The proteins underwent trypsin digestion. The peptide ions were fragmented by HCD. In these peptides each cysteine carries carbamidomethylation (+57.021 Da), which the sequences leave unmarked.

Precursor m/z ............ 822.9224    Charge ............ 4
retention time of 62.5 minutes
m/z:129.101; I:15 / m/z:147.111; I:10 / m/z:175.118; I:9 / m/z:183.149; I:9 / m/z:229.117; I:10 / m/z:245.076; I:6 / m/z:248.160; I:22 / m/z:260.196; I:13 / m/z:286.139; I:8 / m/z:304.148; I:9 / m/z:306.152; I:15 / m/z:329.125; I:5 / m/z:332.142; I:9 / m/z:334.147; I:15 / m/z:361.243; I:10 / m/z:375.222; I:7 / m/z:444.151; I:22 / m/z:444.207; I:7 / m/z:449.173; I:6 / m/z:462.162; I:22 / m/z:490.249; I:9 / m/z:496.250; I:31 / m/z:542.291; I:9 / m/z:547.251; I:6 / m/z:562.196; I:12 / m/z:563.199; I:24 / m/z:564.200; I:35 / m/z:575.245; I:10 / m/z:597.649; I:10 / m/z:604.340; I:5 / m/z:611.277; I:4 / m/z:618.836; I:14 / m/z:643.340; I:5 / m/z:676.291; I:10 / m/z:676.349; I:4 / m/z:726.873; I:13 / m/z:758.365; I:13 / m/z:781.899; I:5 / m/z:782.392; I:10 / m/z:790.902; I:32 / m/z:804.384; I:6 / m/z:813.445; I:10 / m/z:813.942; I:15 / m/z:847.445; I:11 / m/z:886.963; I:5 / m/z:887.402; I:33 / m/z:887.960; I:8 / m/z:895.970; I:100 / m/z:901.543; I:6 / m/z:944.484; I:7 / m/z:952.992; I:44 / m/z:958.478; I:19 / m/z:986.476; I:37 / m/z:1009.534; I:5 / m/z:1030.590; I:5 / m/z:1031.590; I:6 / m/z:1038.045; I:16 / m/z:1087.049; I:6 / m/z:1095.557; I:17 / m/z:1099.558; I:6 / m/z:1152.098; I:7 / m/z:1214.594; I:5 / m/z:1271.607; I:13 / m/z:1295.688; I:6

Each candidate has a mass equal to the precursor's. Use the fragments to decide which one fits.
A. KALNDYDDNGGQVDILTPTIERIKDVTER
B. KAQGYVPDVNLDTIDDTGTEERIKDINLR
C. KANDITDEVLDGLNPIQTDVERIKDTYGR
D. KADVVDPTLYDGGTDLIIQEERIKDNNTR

C, peptide KANDITDEVLDGLNPIQTDVERIKDTYGR. Matching b and y ions: 2 for A, 3 for B, 24 for C and 1 for D.

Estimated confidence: 99%
Fragment assignments: y1 at 175.118 | internal-DI at 229.117 | internal-DE at 245.076 | internal-LDG at 286.139 | b8++ at 444.207 | y4 at 496.250 | b5 at 542.291 | y15+++ at 597.649 | y5 at 611.277 | y10++ at 618.836 | b6 at 643.340 | y11++ at 676.349 | y12++ at 726.873 | b7 at 758.365 | y13-H2O++ at 781.899 | y13-NH3++ at 782.392 | y13++ at 790.902 | y14++ at 847.445 | y15-H2O++ at 886.963 | b8 at 887.402 | y15++ at 895.970 | y16-NH3++ at 944.484 | y16++ at 952.992 | a9 at 958.478 | b9 at 986.476 | y17++ at 1009.534 | y18++ at 1038.045 | y19-NH3++ at 1087.049 | y19++ at 1095.557 | b10 at 1099.558 | y20++ at 1152.098 | b11 at 1214.594 | b12 at 1271.607